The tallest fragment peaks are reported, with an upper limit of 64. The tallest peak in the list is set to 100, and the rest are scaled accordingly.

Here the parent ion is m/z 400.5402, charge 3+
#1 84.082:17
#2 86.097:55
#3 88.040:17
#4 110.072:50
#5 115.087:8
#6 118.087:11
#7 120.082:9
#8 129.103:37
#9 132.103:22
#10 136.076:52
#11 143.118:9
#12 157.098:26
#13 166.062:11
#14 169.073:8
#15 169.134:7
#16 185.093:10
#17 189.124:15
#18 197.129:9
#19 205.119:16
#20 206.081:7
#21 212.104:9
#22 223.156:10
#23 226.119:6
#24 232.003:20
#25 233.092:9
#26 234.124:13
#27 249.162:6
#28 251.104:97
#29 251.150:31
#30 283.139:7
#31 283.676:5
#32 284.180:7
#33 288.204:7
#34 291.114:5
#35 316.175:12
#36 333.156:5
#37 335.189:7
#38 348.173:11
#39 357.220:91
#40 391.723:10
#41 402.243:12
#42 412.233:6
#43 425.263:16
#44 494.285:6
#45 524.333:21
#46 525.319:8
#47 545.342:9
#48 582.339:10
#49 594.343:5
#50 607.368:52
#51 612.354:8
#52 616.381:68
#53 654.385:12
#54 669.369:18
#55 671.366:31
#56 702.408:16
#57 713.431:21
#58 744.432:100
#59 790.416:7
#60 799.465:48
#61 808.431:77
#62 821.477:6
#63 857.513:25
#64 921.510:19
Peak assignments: 132.103 -> y1 +L, 288.204 -> y2 +R, 425.263 -> y3 +H, 524.333 -> y4 +V, 671.366 -> y5 +M(+15.99), 808.431 -> y6 +H, 921.510 -> y7 +L, 607.368 -> y5-CH4SO, 744.432 -> y6-CH4SO, 857.513 -> y7-CH4SO, 88.040 -> a1, 251.104 -> a2, 86.097 -> immonium L/I, 110.072 -> immonium H, 136.076 -> immonium Y
What it could be:
#1 DYLHM(+15.99)VHRL (0.99)
Chemical formula: C53H82N16O14S
Theoretical neutral mass: 1198.5917 Da
Precursor error: +5.9 ppm
Matched intensity: 47%
Bond coverage: 7 of 8
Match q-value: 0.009
Species: Homo sapiens
Order not fixed by the main ion series: D1-Y2

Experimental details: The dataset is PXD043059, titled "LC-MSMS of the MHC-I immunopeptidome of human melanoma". Biological source: Homo sapiens. Recorded for this sample: extract: MHC class I immunoprecipitated peptides. Sample preparation did not include digestion with a protease. Mass spectrometer used: orbitrap.